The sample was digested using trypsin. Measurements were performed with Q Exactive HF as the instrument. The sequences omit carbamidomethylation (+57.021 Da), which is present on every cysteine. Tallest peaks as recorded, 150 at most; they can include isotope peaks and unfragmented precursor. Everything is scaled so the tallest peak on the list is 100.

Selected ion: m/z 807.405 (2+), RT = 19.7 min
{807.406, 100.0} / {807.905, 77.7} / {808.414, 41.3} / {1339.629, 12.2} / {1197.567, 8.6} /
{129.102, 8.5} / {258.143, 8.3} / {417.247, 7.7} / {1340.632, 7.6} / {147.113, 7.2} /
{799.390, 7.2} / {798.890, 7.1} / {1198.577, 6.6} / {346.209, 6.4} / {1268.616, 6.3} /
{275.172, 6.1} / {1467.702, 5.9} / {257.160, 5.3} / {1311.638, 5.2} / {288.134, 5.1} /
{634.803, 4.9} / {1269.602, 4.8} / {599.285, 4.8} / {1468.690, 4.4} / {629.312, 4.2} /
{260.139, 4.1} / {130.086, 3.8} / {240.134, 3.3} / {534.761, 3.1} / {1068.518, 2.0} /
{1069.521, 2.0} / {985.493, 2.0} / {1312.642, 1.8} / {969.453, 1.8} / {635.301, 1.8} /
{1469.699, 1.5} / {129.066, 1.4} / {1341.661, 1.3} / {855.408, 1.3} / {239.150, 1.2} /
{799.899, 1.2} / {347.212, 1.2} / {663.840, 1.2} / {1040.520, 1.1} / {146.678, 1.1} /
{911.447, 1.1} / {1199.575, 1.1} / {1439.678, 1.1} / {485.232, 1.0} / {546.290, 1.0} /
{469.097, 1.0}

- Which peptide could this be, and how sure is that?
  TWQGRPENVEAAQK
Est. probability: 0.99

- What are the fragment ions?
  y1-H2O 129.102, y1-NH3 130.086, y1 147.113, y2-H2O 257.160, y2-NH3 258.143, a2 260.139, y2 275.172, b2 288.134, y3 346.209, y3 isotope 347.212, y4 417.247, b8^2 485.232, b9^2 534.761, y5 546.290, b10^2 599.285, b5 629.312, b11^2 634.803, b11^2 isotope 635.301, y12^2 663.840, parent-NH3^2 798.890, parent-NH3^2 isotope 799.390, parent-NH3^2 2nd isotope 799.899, parent^2 807.406, parent^2 isotope 807.905, parent^2 2nd isotope 808.414, b7 855.408, b8 969.453, y9 985.493, a9 1040.520, b9 1068.518, b9 isotope 1069.521, b10 1197.567, b10 isotope 1198.577, b10 2nd isotope 1199.575, b11 1268.616, a12 1311.638, a12 isotope 1312.642, b12 1339.629, b12 isotope 1340.632, b13 1467.702

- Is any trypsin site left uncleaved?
  Missed cleavages: none.